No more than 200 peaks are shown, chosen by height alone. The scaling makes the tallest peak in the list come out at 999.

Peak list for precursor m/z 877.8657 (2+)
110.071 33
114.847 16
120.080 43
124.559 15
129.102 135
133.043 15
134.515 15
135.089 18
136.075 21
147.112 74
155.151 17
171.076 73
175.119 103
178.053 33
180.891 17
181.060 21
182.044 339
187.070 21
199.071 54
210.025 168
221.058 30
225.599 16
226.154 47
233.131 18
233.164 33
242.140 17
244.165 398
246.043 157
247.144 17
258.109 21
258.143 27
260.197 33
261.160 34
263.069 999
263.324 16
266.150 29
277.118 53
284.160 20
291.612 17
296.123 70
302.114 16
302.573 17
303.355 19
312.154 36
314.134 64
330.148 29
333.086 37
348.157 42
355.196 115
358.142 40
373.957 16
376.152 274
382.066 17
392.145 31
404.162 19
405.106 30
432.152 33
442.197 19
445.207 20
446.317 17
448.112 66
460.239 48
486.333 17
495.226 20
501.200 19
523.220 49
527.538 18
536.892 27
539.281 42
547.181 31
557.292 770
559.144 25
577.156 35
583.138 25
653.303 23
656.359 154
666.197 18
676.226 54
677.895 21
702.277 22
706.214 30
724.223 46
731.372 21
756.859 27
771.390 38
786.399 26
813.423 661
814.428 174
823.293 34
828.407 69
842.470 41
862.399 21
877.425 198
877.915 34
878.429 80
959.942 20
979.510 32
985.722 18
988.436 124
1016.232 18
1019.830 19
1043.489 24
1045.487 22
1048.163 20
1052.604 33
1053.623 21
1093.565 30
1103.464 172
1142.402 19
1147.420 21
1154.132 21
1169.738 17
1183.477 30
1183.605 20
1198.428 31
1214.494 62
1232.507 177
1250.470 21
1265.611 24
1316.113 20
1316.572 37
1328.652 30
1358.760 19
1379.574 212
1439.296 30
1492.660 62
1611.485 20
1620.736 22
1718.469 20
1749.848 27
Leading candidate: DM[+15.9949]IFEDC[+57.0215]GDVPSEPK
Estimated probability: 0.99
Other candidates: -
Precursor mass error: -0.4 ppm; Protein: Sodium/potassium-transporting ATPase subunit beta-1 (ATP1B1, P05026); Residues: 120-134; Taxon: Homo sapiens; Observed mass: 1753.717 Da
What each peak is: 263.07 is b2; 557.29 is y5; 244.17 is y2; 376.15 is b3; 1379.57 is y12; 1232.51 is y11; 1103.46 is y10; 656.36 is y6; 129.10 is y1-H2O; 988.44 is y9; 355.20 is y3-H2O; 147.11 is y1; 296.12 is internal PSE-H2O; 828.41 is y8; 448.11 is internal DC[+57.0215]GD; 314.13 is internal PSE; 1492.66 is y13; 1214.49 is y11-H2O; 199.07 is b2-CH4SO; 277.12 is internal FE; 523.22 is b4; 460.24 is y4; 226.15 is y2-H2O; 120.08 is imm(F); 539.28 is y5-H2O; 348.16 is a3; 358.14 is b3-H2O; 771.39 is y7; 333.09 is internal DC[+57.0215]G; 312.15 is b3-CH4SO; 261.16 is internal IF; 432.15 is internal C[+57.0215]GDV; 233.16 is internal IF-CO; 1198.43 is b10; 392.15 is internal FED; 405.11 is internal EDC[+57.0215]; 266.15 is internal VPS-H2O; 495.23 is a4; 284.16 is internal VPS; 133.04 is imm(C(cam))

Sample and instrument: The analysed material came from Homo sapiens. MS/MS fragmentation: HCD.